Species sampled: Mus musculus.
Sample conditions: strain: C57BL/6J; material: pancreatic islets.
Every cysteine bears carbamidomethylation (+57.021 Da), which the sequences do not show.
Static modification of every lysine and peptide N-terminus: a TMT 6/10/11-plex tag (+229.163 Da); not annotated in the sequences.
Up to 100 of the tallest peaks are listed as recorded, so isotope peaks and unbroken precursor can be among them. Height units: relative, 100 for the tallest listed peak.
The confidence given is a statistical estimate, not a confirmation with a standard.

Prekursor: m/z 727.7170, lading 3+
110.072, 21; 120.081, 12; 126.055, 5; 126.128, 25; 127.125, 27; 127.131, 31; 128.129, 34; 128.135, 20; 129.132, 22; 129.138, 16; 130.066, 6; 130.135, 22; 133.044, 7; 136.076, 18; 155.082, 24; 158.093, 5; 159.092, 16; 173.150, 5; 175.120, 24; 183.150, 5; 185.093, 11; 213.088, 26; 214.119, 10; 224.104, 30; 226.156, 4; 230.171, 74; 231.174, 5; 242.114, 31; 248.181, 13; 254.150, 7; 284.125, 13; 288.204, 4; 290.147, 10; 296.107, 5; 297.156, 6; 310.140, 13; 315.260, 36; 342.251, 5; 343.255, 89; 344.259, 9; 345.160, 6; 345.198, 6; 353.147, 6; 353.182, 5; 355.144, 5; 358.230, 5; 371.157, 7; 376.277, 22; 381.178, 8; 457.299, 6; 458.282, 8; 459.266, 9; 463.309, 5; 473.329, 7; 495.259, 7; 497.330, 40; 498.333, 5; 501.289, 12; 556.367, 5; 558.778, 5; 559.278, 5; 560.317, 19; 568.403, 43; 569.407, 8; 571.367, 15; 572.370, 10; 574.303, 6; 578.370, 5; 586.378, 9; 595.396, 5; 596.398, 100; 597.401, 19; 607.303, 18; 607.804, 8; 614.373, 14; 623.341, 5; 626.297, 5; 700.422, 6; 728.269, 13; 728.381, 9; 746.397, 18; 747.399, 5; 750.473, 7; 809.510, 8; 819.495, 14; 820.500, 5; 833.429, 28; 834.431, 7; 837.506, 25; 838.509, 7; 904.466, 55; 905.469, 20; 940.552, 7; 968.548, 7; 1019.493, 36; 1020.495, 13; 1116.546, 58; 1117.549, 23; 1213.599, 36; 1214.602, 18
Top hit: IPGVPGSMPPN(deam)ASWTGNLR - very strong
Modified residues: deamidation on N11
Formula: C94[13C]4H154N25[15N]O28S
Cleavages seen: 15 of 18
Protein: N-acetyllactosaminide beta-1,6-N-acetylglucosaminyl-transferase (Gcnt2, P97402)
Taxon: Mus musculus
Precursor neutral mass: 2180.129 Da
Residues whose order the peaks leave open: P2-G3, P5-G6, G16-N17
Annotation: 175.120 is y1; 288.204 is y2; 459.266 is y4; 560.317 is y5; 746.397 is y6; 833.429 is y7; 904.466 is y8; 1019.493 is y9; 1116.546 is y10; 558.778 is y10(2+); 1213.599 is y11; 607.303 is y11(2+); 343.255 is b1; 497.330 is b3; 596.398 is b4; 750.473 is b6; 837.506 is b7; 968.548 is b8; 158.093 is y1-NH3; 819.495 is b7-H2O; 315.260 is a1; 568.403 is a4; 809.510 is a7; 940.552 is a8; 155.082 is internal PG; 185.093 is internal PN(deam)-CO; 213.088 is internal PN(deam); 224.104 is internal PGS-H2O; 242.114 is internal PGS; 254.150 is internal PGV; 284.125 is internal PN(deam)A; 310.140 is internal PPN(deam); 345.160 is internal ASW; 371.157 is internal PN(deam)AS; 381.178 is internal PPN(deam)A; 495.259 is internal PGVPGS; 159.092 is imm. W; 230.171 is cleaved tag; 126.128 is reporter; 127.125 is reporter; 127.131 is reporter; 128.129 is reporter; 128.135 is reporter; 129.132 is reporter; 129.138 is reporter; 130.135 is reporter; 231.174 is cleaved tag iso1; 344.259 is b1 iso1; 498.333 is b3 iso1; 559.278 is y10(2+) iso1; 569.407 is a4 iso1; 597.401 is b4 iso1; 607.804 is y11(2+) iso1; 747.399 is y6 iso1; 820.500 is b7-H2O iso1; 834.431 is y7 iso1; 838.509 is b7 iso1; 905.469 is y8 iso1; 1020.495 is y9 iso1; 1117.549 is y10 iso1; 1214.602 is y11 iso1